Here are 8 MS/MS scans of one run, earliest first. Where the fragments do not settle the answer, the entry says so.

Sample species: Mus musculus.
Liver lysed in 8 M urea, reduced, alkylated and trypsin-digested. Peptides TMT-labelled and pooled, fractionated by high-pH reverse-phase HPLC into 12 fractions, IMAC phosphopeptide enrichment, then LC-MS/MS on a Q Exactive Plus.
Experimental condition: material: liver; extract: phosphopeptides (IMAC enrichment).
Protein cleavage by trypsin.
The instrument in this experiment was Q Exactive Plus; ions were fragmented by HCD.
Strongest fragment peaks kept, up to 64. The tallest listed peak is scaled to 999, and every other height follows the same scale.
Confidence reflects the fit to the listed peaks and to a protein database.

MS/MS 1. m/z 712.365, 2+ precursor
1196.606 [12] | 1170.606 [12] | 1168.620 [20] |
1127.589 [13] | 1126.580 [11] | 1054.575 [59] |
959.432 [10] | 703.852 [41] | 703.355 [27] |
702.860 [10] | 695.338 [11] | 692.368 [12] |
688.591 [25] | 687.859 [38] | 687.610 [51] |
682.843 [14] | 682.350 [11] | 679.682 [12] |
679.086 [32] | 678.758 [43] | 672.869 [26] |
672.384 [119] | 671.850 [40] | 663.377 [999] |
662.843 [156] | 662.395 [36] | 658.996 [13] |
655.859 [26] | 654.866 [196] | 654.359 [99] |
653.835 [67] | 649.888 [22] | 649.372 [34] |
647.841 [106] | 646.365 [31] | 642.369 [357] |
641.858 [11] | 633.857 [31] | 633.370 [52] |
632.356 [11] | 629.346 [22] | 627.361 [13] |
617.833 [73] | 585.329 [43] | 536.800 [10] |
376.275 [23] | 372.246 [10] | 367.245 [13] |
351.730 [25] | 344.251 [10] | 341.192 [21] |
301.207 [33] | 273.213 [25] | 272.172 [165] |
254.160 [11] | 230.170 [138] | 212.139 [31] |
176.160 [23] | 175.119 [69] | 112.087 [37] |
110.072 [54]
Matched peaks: 175.119 -> y1 +R, 272.172 -> y2 +P, 301.207 -> b1 +(+229.16)-A, 372.246 -> b2 +A, 629.346 -> b4 +QE, 254.160 -> y2-H2O, 341.192 -> y3-H3PO4, 1054.575 -> b8-H3PO4, 273.213 -> a1, 344.251 -> a2, 663.377 -> prec-H3PO4 2+, 703.355 -> prec-H2O 2+, 703.852 -> prec-NH3 2+, 112.087 -> Imm-R-NH3, 230.170 -> whole tag
Candidate sequences:
1. (+229.16)-AAQEISRS(+79.97)PR - 95%
Theoretical neutral mass: 1422.7183 Da
Organism: Mus musculus

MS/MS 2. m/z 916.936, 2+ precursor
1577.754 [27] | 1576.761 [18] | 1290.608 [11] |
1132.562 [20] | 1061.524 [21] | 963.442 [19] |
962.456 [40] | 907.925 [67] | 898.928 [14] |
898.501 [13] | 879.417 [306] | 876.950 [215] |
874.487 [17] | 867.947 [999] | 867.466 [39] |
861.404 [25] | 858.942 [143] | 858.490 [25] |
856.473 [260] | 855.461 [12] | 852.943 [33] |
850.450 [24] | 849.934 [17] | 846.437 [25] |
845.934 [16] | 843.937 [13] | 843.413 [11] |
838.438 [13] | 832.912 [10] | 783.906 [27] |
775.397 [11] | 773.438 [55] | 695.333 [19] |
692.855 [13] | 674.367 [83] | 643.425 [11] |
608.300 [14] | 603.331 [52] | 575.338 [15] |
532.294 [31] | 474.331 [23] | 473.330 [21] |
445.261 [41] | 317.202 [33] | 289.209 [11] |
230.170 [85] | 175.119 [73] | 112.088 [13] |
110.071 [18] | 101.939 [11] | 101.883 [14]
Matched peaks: 175.119 -> y1 +R, 608.300 -> y6, 695.333 -> y7 +S, 879.417 -> y9 +PS, 317.202 -> b1 +(+229.16)-S, 445.261 -> b2 +Q, 532.294 -> b3 +S, 603.331 -> b4 +A, 674.367 -> b5 +A, 773.438 -> b6 +V, 861.404 -> y9-H2O, 962.456 -> y10-H3PO4, 1061.524 -> y11-H3PO4, 1132.562 -> y12-H3PO4, 856.473 -> b7-H3PO4, 289.209 -> a1, 575.338 -> a4, 867.947 -> prec-H3PO4 2+, 907.925 -> prec-H2O 2+, 112.088 -> Imm-R-NH3, 230.170 -> whole tag
Candidate sequences:
1. (+229.16)-SQSAAVT(+79.97)PSSSTSSAR - 90%
2. (+229.16)-SQSAAVTPS(+79.97)SSTSSAR - 5%
Localization is not certain.
Theoretical neutral mass: 1831.8516 Da

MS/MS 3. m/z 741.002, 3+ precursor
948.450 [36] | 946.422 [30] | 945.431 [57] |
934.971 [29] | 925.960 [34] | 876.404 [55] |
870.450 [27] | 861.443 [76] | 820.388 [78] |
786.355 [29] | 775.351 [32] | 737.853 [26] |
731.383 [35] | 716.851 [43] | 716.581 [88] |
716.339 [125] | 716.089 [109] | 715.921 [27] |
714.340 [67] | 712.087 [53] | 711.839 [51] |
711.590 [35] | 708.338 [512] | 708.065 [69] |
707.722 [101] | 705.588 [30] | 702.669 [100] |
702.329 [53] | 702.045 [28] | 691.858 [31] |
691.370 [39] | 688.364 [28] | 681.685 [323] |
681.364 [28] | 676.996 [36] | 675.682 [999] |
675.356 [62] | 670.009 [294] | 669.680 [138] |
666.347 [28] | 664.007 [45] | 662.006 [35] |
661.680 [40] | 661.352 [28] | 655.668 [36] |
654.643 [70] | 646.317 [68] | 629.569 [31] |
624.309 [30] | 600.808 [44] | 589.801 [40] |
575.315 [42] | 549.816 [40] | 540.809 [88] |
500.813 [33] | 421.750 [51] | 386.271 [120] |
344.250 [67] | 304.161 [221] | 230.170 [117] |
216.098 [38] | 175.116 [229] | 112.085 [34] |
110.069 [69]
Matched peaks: 175.116 -> y1 +R, 304.161 -> y2 +E, 646.317 -> y6, 775.351 -> y7 +E, 876.404 -> y8 +T, 386.271 -> b1 +(+229.16)-R, 589.801 -> b8 2+, 945.431 -> y9-H3PO4, 540.809 -> b8-H3PO4 2+, 624.309 -> b9-H3PO4 2+, 708.338 -> prec-H3PO4 3+, 230.170 -> whole tag
Candidate sequences:
1. (+229.16)-RPS(+79.97)LSRGDS(+79.97)TEAAAEER - 50%
2. (+229.16)-RPSLS(+79.97)RGDS(+79.97)TEAAAEER - 40%
Localization is not certain.
Organism: Mus musculus

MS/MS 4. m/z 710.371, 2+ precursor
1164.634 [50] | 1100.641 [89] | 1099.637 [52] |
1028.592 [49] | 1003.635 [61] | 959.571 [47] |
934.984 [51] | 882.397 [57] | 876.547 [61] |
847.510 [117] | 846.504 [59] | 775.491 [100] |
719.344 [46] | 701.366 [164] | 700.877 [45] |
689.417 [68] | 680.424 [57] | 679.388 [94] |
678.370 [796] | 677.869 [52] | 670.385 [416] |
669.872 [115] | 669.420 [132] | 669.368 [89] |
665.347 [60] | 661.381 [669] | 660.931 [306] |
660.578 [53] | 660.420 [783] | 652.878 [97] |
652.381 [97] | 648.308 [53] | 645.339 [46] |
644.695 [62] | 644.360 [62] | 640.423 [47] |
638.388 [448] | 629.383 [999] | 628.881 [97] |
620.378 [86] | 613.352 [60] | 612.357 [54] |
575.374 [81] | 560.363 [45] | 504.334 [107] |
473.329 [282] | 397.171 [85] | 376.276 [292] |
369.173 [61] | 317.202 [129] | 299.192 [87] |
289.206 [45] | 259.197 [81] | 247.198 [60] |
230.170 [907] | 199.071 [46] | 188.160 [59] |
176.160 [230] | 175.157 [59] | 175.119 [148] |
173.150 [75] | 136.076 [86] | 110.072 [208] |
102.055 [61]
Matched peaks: 376.276 -> y1 +K(+229.16), 504.334 -> y2 +Q, 575.374 -> y3 +A, 775.491 -> y5 +SL, 876.547 -> y6 +T, 397.171 -> b1 +(+229.16)-S(+79.97), 959.571 -> y7-CH4SO, 369.173 -> a1, 661.381 -> prec-H3PO4 2+, 678.370 -> prec-CH4SO 2+, 701.366 -> prec-H2O 2+, 230.170 -> whole tag
Candidate sequences:
1. (+229.16)-S(+79.97)M(+15.99)TSLAQK(+229.16) - 90%
2. (+229.16)-SM(+15.99)T(+79.97)SLAQK(+229.16) - 5%
Localization is not certain.
Theoretical neutral mass: 1418.7246 Da
Organism: Mus musculus

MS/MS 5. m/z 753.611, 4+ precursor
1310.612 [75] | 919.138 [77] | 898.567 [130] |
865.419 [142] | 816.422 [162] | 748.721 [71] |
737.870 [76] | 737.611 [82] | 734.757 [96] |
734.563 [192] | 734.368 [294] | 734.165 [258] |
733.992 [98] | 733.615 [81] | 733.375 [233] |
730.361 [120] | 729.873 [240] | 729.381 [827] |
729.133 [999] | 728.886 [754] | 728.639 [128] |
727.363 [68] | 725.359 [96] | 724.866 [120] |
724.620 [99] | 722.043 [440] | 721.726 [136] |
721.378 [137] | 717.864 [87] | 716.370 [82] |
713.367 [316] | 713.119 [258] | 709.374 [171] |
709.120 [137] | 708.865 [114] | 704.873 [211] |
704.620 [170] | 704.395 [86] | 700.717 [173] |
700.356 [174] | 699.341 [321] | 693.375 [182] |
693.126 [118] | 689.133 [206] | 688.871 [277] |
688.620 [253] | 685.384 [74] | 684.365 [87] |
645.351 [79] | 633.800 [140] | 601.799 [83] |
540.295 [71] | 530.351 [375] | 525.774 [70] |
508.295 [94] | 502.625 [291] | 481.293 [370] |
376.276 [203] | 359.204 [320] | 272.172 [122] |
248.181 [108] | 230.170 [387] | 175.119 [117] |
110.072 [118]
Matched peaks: 175.119 -> y1 +R, 272.172 -> y2 +P, 359.204 -> y3 +S, 699.341 -> y6 +PQD, 540.295 -> b5 2+, 865.419 -> y8-H3PO4, 1310.612 -> y12-H3PO4, 737.611 -> prec-CH4SO 4+, 230.170 -> whole tag
Candidate sequences:
1. (+229.16)-K(+229.16)TEM(+15.99)DK(+229.16)S(+79.97)PFNSPS(+79.97)PQDSPR - 55%
2. (+229.16)-K(+229.16)TEM(+15.99)DK(+229.16)S(+79.97)PFNS(+79.97)PSPQDSPR - 15%
3. (+229.16)-K(+229.16)TEM(+15.99)DK(+229.16)SPFNS(+79.97)PS(+79.97)PQDSPR - 15%
Localization is not certain.
Organism: Mus musculus

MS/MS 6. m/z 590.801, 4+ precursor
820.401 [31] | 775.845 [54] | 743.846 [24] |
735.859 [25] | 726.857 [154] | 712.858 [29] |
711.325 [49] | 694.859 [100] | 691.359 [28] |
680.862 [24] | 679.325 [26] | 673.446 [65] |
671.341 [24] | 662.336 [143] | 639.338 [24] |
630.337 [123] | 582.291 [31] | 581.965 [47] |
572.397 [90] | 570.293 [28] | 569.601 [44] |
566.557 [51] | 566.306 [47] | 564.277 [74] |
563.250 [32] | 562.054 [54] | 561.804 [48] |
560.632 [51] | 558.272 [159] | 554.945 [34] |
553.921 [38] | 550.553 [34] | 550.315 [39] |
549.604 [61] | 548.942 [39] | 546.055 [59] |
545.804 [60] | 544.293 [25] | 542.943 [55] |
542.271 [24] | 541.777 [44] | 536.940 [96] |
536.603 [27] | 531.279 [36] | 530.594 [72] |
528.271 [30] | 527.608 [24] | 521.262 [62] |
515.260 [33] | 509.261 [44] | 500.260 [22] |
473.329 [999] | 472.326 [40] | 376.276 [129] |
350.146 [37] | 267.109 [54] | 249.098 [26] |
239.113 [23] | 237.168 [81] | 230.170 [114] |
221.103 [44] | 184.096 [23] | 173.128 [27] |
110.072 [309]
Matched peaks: 376.276 -> y1 +K(+229.16), 473.329 -> y2 +P, 237.168 -> y2 2+, 572.397 -> y3 +V, 673.446 -> y4 +T, 711.325 -> b7 2+, 775.845 -> b8 2+ +E, 563.250 -> b9 3+ +H, 662.336 -> b7-H3PO4 2+, 726.857 -> b8-H3PO4 2+, 566.306 -> prec-H3PO4 4+, 221.103 -> internal HT-H2O, 239.113 -> internal HT, 249.098 -> internal EH-H2O, 267.109 -> internal EH, 110.072 -> Imm-H, 230.170 -> whole tag, 566.557 -> prec-H3PO4 4+ isotope
Candidate sequences:
1. (+229.16)-EM(+15.99)EK(+229.16)S(+79.97)FDEHTVPK(+229.16) - 99%
Theoretical neutral mass: 2359.1740 Da
Organism: Mus musculus

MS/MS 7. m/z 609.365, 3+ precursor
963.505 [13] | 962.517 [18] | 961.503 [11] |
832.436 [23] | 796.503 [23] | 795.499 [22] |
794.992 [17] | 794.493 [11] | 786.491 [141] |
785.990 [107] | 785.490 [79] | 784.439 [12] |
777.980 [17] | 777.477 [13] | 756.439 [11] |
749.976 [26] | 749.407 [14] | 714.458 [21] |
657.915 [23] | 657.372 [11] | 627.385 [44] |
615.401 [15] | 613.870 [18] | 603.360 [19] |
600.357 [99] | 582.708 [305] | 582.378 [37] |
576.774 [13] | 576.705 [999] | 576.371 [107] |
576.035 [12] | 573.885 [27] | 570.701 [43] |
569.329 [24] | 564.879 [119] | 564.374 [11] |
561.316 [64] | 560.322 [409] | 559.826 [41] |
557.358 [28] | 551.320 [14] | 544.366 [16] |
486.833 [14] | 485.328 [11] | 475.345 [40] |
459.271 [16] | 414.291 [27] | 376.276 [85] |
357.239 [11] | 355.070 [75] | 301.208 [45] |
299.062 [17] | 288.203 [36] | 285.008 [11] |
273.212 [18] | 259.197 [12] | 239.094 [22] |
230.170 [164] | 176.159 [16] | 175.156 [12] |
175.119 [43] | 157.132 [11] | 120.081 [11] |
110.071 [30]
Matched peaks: 376.276 -> y1 +K(+229.16), 475.345 -> y2 +V, 613.870 -> y7 2+, 301.208 -> b1 +(+229.16)-A, 414.291 -> b2 +I, 485.328 -> b3 +A, 600.357 -> b4 +D, 657.372 -> b5 +G, 756.439 -> b6 +V, 557.358 -> b7 2+ +K(+229.16), 544.366 -> y3-H3PO4, 615.401 -> y4-H3PO4, 486.833 -> y5-H3PO4 2+, 564.879 -> y7-H3PO4 2+, 657.915 -> y9-H3PO4 2+, 714.458 -> y10-H3PO4 2+, 627.385 -> b9-H3PO4 2+, 273.212 -> a1, 576.705 -> prec-H3PO4 3+, 603.360 -> prec-H2O 3+, 230.170 -> whole tag
Candidate sequences:
1. (+229.16)-AIADGVK(+229.16)AS(+79.97)VK(+229.16) - 99%
Theoretical neutral mass: 1825.0683 Da
Organism: Mus musculus

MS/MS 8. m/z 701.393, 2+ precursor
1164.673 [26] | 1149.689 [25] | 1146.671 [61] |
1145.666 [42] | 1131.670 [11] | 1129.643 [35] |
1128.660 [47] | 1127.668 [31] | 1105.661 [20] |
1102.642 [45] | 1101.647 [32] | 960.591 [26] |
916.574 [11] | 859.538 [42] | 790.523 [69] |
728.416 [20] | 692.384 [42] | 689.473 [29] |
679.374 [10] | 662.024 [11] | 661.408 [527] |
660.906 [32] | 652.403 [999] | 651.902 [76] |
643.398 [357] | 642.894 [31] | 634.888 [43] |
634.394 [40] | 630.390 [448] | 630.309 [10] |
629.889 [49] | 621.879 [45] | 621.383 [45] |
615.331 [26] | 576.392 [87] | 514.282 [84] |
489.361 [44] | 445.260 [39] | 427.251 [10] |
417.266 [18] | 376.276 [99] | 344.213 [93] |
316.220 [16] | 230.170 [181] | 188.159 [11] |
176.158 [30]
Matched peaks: 376.276 -> y1 +K(+229.16), 489.361 -> y2 +L, 576.392 -> y3 +S, 689.473 -> y4 +L, 790.523 -> y5 +T, 344.213 -> b1 +(+229.16)-N, 445.260 -> b2 +T, 859.538 -> y6-H3PO4, 960.591 -> y7-H3PO4, 427.251 -> b2-H2O, 514.282 -> b3-H3PO4, 615.331 -> b4-H3PO4, 728.416 -> b5-H3PO4, 316.220 -> a1, 417.266 -> a2, 652.403 -> prec-H3PO4 2+, 692.384 -> prec-H2O 2+, 230.170 -> whole tag
Candidate sequences:
1. (+229.16)-NTS(+79.97)TLSLK(+229.16) - 98%
Theoretical neutral mass: 1400.7682 Da
Organism: Mus musculus